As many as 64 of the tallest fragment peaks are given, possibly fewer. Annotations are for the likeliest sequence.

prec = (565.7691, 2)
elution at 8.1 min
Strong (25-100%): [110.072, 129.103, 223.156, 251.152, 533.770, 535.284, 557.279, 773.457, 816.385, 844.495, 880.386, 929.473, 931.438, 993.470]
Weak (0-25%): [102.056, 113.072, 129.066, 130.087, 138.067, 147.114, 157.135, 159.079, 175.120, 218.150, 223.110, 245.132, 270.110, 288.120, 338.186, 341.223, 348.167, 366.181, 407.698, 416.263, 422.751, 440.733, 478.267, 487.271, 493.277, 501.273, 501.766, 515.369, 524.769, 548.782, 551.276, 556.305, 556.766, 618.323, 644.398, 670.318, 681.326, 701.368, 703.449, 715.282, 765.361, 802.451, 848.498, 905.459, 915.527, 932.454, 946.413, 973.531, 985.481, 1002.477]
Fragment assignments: y1 175.120, y3 416.263, y5 618.323, y6 765.361, y7 880.386, y8 993.470, b2 251.152, b3 366.181, b6 715.282, y7-64 816.385, y8-64 929.473, b3-18 348.167, a2 223.156, a3 338.186, parent-64^2 533.770, parent-18^2 556.766, imm. H 110.072
First choice: HLDM(ox)SDLQR
Match probability: 99%
Modified residues: oxidation on M4
Theoretical neutral mass: 1129.5186 Da
Mass error: +4.5 ppm
Bonds covered: 6 of 8
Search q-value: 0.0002
From protein: 8-amino-7-oxononanoate synthase (DEACI_1361, A0A8S0W2I6)
Position in protein: 155-163
Residues whose order the peaks leave open: S5-D6, L7-Q8
Likely co-fragmented peptide: GTEAEEVIRK (2+, m/z 566.31): y1 147.114, b2 159.079, b3 288.120, y4 515.369, y6 773.457, y7 844.495, y8 973.531

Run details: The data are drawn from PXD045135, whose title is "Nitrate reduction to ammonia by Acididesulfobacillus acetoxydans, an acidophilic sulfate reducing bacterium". The sample derives from Acididesulfobacillus acetoxydans. Experimental condition: strain: DSM 29876; material: cells; medium: anoxic basal medium with glycerol and yeast extract; time: mid-exponential phase; treatment: sulfate as electron acceptor (20 mM sulfate). Protease: trypsin. MS instrument: Orbitrap Exploris 480 | fragmentation: HCD.